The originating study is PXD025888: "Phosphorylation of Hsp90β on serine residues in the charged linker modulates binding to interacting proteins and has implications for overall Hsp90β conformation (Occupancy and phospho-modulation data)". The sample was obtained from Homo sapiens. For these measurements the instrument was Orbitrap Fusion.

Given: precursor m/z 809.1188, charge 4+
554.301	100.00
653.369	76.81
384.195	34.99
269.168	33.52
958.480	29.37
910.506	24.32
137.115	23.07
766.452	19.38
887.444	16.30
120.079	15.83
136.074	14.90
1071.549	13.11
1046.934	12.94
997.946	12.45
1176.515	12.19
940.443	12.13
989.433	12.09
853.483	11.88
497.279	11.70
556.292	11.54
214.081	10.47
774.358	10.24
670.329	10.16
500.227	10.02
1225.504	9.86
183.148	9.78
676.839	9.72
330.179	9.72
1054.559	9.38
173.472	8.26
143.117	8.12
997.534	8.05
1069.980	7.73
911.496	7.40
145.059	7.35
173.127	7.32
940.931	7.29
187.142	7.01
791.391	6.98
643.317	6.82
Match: FSLAHSMLAISGHLDS[Phospho]DDDSGSGSLVGIDNK[Label:13C(6)15N(2)] [80%]; alternatively FSLAHSMLAIS[Phospho]GHLDSDDDSGSGSLVGIDNK[Label:13C(6)15N(2)] [10%]
Positional isomers that this scan does not fully resolve.
Peak labels for the leading candidate: {"y(2)": 269.168, "y(3)": 384.195, "y(4)": 497.279, "y(5)": 554.301, "y(6)": 653.369, "y(7)": 766.452, "y(8)": 853.483, "y(9)": 910.506, "y(10)": 997.534, "y(11)": 1054.559, "b(5)": 556.292, "b(6)": 643.317, "b(7)": 774.358, "b(8)": 887.444, "b(9)": 958.480, "b(13)++": 676.839, "b(19)++": 1046.934, "y(1)-H2O": 137.115, "b(3)-H2O": 330.179, "b(19)-H3PO4++": 997.946, "b(21)-H3PO4++": 1069.980, "b(24)-H2O++": 1225.504, "int(SG)": 145.059, "immonium F": 120.079, "y(9) 13C": 911.496}